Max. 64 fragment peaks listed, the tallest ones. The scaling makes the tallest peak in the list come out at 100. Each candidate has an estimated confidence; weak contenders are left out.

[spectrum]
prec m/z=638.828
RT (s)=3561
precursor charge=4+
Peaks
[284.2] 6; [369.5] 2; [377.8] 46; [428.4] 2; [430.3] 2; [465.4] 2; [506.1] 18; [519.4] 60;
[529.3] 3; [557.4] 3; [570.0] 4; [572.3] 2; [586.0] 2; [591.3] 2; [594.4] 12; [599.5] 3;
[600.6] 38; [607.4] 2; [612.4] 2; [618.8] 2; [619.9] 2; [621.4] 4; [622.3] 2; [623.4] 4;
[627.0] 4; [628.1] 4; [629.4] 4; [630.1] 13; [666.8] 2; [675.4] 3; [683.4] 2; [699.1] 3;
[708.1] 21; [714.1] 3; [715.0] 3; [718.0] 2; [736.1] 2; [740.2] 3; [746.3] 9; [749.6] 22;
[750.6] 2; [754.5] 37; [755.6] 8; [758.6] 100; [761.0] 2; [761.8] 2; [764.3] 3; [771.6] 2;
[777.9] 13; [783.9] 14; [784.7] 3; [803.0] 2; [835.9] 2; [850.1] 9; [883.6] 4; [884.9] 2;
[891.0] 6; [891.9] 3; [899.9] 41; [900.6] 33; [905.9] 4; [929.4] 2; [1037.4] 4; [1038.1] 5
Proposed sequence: EKIEGC[Carbamidomethyl]HIC[Carbamidomethyl]TSVTPGEPQVLLGK, 99%
PTMs: carbamidomethylation on C6 and carbamidomethylation on C9
Monoisotopic mass: 2551.2774 Da
Share of listed intensity explained: 73%
Cleavages seen: 9 of 22
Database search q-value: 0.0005
Order taken from the database: E1-G5, C6-H7, I8-V12, P14-G15, P17-V19, G22-K23
Assigned peaks: b(13)^2 = 758.6 | y(10)^2 = 519.4 | y(7)^2 = 377.8 | b(16)^2 = 899.9 | b(16)^3 = 600.6 | y(7) = 754.5 | b(13)-H2O^2 = 749.6 | b(12)^2 = 708.1 | b(13)^3 = 506.1 | b(21)^3 = 783.9 | b(21)-H2O^3 = 777.9 | b(16)-H2O^3 = 594.4 | b(20)^3 = 746.3 | y(16)^2 = 850.1 | y(7) 13C = 755.6 | y(8) = 883.6 | y(11)^2 = 570.0 | b(5) = 557.4 | y(4) = 430.3

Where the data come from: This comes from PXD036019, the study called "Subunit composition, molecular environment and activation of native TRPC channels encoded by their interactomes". Species in the dataset: Mus musculus and Rattus norvegicus. Sample details: material: brain plasma membrane-enriched fraction; extract: solubilised in ComplexioLyte CL-91. For digestion, trypsin was used. Fragments were measured at unit resolution, so match them within 0.5 m/z.